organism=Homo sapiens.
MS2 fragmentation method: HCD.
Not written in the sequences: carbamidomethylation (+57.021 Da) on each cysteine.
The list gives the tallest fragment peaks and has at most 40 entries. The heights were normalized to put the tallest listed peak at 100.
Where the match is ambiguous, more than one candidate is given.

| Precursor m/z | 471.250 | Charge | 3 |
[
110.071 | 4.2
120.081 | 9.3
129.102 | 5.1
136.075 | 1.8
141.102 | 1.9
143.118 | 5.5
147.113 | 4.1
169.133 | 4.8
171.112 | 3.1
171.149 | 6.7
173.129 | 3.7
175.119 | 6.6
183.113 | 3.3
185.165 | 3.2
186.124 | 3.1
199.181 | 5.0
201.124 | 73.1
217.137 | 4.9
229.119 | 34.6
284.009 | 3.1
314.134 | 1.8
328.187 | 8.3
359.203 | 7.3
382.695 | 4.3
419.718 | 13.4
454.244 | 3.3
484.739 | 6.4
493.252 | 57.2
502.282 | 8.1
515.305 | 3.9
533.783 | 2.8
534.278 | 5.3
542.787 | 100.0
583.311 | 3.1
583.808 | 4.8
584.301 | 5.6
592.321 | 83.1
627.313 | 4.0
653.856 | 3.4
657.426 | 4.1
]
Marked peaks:
110.071	imm. H
120.081	imm. F
175.119	y1
201.124	a2
229.119	b2
328.187	b3
359.203	y3
382.695	y6-NH3 2+
419.718	y7 2+
484.739	y8-NH3 2+
493.252	y8 2+
515.305	y4
533.783	y9-H2O 2+
534.278	y9-NH3 2+
542.787	y9 2+
583.311	y10-H2O 2+
583.808	y10-NH3 2+
592.321	y10 2+
First choice: DLVVFGHERPSR
Reliability: highly likely, 90%
Elemental formula: C62H98N20O18; Calculated monoisotopic mass: 1410.7368 Da; Explained intensity: 83%; Bond coverage: 7 of 11; Species: Homo sapiens; Stretches of unproven order: D1-L2, G6-E8, P10-S11